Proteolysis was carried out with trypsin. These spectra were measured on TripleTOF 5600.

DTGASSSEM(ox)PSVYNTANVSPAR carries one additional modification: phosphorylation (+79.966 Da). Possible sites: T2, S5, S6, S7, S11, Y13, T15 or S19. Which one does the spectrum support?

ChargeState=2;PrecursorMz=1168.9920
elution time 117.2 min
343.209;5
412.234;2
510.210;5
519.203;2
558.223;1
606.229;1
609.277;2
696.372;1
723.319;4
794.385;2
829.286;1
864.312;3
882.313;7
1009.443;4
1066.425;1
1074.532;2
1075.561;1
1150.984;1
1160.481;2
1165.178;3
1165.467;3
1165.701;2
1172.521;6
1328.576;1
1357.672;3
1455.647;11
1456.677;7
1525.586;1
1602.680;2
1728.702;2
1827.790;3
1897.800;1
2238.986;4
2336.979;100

What is seen for y4 at 510.210, y6 at 723.319 and b18 at 1827.790 fits S19 and does not fit T15. Fits S19, not Y13: y4 at 510.210, y6 at 723.319 and y9 at 1009.443. y4 at 510.210, y9 at 1009.443 and y10 at 1172.521 can be explained by S19 but not by S11. The peptide is DTGASSSEM(ox)PSVYNTANVS(ph)PAR, with the modification on S19.

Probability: 0.99
Annotated peaks: y3 343.209, y4 510.210, y5 609.277, y6 723.319, y9 1009.443, y10 1172.521, y13 1455.647, y14 1602.680, b6 519.203, b7 606.229, b9 882.313, b12 1165.467, b17 1728.702, b18 1827.790, y4-H3PO4 412.234, y7-H3PO4 696.372, y10-H3PO4 1074.532, y13-H3PO4 1357.672, b9-H2O 864.312, b15-H2O 1525.586, precursor-NH3++ 1160.481, precursor 2336.979